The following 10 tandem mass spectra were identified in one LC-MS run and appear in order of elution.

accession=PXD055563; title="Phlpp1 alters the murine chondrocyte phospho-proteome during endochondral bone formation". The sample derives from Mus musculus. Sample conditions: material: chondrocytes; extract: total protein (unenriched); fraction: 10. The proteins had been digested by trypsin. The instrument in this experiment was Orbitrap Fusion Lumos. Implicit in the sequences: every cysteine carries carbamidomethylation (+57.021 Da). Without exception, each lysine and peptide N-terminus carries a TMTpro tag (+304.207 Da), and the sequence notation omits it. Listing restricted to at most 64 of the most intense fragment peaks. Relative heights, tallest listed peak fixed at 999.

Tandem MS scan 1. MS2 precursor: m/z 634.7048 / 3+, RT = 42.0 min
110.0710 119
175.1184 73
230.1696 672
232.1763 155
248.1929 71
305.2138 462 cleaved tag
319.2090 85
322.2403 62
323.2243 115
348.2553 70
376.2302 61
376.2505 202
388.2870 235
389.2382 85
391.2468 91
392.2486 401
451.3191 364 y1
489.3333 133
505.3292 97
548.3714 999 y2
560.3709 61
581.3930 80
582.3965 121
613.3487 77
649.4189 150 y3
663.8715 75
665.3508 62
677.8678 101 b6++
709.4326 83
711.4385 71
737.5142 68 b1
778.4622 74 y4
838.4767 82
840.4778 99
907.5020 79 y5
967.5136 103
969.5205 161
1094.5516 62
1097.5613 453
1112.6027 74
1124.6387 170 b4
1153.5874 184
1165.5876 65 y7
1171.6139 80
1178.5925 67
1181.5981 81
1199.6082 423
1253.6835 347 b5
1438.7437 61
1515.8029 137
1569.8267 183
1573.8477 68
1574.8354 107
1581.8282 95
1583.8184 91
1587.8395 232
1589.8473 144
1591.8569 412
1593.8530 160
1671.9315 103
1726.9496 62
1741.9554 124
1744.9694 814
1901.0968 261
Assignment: KEEEETPK
Posterior probability: 99%
Other candidates: none in contention
Matched intensity: 26%; Stretches of unproven order: none

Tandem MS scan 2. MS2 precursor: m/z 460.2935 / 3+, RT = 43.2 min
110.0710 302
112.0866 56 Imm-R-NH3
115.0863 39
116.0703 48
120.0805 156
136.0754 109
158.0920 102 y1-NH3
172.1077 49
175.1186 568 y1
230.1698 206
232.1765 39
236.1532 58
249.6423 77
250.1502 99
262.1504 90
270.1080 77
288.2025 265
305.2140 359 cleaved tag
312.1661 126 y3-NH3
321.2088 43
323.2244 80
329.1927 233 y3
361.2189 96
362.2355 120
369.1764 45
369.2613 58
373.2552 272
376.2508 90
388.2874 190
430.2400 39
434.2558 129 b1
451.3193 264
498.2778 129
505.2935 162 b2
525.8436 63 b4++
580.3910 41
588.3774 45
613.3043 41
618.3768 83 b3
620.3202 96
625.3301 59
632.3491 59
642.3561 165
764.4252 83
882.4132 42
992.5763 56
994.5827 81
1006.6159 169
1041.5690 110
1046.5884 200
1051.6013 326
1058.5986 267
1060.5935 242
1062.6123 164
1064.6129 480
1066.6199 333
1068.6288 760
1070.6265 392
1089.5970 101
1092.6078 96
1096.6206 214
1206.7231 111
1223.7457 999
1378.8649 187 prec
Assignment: EALKPGR
Posterior probability: 90%
Other candidates: none in contention
Matched intensity: 19%; Stretches of unproven order: P5-G6

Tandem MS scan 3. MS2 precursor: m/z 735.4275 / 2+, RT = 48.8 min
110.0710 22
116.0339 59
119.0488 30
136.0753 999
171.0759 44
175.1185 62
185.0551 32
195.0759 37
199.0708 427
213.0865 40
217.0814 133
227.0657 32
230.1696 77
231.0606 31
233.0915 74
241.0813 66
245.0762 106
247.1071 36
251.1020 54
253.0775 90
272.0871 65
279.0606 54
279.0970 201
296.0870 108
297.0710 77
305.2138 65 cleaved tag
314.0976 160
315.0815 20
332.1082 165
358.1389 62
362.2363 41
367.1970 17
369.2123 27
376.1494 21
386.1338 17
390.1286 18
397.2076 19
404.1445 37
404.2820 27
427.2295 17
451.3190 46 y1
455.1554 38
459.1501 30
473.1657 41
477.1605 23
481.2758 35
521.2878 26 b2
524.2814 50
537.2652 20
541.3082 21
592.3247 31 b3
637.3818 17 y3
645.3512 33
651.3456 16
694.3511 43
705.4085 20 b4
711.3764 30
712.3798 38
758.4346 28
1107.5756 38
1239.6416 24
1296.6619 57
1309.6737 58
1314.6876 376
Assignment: SEALQGEK
Posterior probability: 90%
Other candidates: none in contention
Matched intensity: 4%; Stretches of unproven order: S1-E2, G6-E7

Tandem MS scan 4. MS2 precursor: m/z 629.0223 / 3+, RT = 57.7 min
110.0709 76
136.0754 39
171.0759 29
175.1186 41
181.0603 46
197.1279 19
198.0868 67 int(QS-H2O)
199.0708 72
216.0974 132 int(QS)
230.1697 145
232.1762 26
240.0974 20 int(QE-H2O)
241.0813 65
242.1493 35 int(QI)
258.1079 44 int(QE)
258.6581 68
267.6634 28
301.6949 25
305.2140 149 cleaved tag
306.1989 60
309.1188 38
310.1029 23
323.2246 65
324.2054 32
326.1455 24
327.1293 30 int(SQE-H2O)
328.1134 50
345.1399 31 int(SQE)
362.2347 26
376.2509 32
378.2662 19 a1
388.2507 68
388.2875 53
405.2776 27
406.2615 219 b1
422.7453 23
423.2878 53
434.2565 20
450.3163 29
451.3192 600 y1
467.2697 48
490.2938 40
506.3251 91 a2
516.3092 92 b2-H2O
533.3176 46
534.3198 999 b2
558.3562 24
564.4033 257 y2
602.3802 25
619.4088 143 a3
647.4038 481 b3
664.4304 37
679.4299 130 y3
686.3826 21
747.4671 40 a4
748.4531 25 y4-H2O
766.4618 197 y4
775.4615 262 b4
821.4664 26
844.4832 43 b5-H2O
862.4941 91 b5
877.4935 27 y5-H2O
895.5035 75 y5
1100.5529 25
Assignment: TQIQSQESDLK
Posterior probability: 99%
Other candidates: none in contention
Matched intensity: 73%; Stretches of unproven order: none

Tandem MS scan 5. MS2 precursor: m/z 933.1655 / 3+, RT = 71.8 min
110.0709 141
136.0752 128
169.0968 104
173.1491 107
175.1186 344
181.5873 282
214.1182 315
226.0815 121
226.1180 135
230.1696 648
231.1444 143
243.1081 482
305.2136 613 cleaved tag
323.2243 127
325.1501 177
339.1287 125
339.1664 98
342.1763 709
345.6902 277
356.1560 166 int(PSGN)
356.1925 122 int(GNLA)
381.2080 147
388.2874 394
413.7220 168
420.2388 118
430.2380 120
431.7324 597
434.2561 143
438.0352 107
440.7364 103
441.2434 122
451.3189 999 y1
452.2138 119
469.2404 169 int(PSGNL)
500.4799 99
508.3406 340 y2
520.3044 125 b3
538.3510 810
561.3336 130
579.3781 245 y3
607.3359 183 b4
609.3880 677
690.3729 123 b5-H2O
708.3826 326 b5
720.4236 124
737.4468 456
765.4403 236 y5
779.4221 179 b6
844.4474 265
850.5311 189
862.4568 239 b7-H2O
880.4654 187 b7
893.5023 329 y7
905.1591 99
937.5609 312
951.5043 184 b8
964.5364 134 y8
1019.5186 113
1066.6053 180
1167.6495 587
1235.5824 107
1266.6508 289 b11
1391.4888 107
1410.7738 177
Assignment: SGASTATAVTDVPSGNLAGAGEAGK
Posterior probability: 99%
Other candidates: none in contention
Matched intensity: 32%; Stretches of unproven order: S1-A3, V9-D11, V12-L17, G19-A20, G21-E22

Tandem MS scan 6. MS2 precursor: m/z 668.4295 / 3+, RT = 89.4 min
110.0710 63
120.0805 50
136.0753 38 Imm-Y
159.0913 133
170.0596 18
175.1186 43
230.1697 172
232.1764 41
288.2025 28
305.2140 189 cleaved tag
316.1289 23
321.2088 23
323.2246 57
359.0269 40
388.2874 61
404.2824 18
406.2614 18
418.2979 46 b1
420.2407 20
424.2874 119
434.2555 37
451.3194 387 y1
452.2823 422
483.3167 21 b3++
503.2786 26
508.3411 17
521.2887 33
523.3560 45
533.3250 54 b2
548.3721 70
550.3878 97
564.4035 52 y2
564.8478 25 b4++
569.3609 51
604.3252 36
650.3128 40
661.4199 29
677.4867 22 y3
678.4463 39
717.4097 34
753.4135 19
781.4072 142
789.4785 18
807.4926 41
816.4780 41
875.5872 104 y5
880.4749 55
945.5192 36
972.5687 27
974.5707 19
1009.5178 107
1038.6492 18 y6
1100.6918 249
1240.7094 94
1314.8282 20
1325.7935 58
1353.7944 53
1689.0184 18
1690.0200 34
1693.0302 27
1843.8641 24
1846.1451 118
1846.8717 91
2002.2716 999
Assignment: LDKYPTLLK
Posterior probability: 90%
Other candidates: none in contention
Matched intensity: 19%; Stretches of unproven order: P5-T6
Apparently also in the isolation window: ESM(ox)LVEWEQVK [z=3] - 521.2887 = b2 | 550.3878 = y2 | 678.4463 = y3 | 781.4072 = b4 | 807.4926 = y4 | 880.4749 = b5 | 1009.5178 = b6

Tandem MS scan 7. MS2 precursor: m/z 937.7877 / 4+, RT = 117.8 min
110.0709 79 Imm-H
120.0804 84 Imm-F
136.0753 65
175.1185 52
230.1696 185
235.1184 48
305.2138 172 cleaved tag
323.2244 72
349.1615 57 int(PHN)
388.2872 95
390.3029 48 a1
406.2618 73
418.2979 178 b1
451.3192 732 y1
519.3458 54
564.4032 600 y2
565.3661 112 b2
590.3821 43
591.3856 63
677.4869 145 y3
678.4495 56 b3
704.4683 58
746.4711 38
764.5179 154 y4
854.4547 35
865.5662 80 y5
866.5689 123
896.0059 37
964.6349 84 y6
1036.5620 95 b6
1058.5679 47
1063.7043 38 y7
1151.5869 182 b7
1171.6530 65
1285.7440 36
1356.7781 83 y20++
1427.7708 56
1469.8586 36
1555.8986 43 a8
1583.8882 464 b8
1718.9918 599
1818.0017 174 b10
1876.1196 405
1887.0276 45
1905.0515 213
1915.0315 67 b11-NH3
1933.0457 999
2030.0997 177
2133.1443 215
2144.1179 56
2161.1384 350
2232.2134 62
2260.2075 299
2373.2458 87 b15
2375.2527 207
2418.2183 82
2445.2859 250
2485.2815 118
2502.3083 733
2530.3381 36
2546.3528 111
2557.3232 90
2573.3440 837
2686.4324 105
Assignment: LFLNEDDKPHNPMVNAGAIVVTSLIK
Posterior probability: 99%
Other candidates: none in contention
Matched intensity: 34%; Stretches of unproven order: N4-D6, P9-H10, N11-N15, A16-I19

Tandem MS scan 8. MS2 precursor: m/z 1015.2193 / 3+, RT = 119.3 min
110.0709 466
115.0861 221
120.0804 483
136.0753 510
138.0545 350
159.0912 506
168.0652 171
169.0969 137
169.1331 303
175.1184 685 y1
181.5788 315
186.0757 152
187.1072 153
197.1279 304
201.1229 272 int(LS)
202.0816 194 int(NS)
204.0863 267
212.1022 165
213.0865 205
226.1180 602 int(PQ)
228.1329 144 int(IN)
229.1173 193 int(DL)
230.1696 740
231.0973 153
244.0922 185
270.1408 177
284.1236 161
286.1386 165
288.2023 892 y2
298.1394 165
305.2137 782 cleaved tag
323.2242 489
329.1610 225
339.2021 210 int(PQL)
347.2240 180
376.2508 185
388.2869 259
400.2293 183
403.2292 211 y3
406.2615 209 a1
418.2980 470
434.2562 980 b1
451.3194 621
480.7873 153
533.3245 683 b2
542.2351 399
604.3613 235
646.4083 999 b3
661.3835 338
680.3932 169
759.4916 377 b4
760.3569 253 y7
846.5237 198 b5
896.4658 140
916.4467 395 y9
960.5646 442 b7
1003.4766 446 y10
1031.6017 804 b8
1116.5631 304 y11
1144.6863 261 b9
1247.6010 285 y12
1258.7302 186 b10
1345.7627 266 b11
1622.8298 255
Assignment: EVILSGGAINSPQLLMLSGVGNADDLR
Posterior probability: 99%
Other candidates: none in contention
Matched intensity: 51%; Stretches of unproven order: P12-L15, G19-V20, G21-D24

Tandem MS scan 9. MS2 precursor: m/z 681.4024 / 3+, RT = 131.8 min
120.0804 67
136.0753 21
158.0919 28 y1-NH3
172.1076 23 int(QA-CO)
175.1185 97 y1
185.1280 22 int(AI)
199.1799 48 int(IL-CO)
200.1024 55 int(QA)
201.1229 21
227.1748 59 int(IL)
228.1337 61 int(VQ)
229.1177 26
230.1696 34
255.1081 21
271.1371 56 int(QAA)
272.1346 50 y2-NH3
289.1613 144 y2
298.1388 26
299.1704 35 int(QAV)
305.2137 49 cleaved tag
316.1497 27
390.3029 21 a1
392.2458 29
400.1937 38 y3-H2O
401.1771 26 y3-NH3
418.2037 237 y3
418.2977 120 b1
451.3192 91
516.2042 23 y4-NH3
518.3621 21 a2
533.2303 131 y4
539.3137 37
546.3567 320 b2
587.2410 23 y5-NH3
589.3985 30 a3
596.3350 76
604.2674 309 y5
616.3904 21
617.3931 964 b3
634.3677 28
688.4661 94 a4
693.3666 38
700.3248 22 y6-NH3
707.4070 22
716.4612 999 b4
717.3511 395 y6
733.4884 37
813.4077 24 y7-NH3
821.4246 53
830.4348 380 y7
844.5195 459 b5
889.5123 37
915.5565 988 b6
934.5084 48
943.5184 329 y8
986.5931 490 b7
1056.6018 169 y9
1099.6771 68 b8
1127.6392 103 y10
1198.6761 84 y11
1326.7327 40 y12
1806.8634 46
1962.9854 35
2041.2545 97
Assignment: LQAVQAAILLLADENR
Posterior probability: 99%
Other candidates: none in contention
Matched intensity: 89%; Stretches of unproven order: none

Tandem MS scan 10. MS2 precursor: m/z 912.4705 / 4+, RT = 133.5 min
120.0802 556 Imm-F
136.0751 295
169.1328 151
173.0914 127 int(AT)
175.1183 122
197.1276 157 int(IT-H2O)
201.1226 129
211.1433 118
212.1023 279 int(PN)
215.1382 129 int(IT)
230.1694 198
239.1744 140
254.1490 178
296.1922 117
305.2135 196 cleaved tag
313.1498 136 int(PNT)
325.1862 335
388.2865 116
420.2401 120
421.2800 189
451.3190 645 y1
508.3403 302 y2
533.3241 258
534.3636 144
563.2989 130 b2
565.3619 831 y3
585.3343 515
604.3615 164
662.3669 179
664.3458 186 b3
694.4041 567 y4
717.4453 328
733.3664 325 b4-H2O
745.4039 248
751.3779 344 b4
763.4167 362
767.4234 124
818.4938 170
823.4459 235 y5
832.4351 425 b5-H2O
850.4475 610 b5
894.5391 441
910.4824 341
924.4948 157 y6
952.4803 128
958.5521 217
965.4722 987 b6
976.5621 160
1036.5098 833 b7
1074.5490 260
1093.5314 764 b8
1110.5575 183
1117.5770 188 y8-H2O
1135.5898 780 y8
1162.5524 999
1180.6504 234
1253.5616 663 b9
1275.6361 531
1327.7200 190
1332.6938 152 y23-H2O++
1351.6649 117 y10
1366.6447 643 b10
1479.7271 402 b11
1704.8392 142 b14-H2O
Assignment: EETSVDAGCLLATAVITLFSEPNTEEGGK
Posterior probability: 99%
Other candidates: none in contention
Matched intensity: 59%; Stretches of unproven order: E1-E2, A12-F19, S20-E21, P22-N23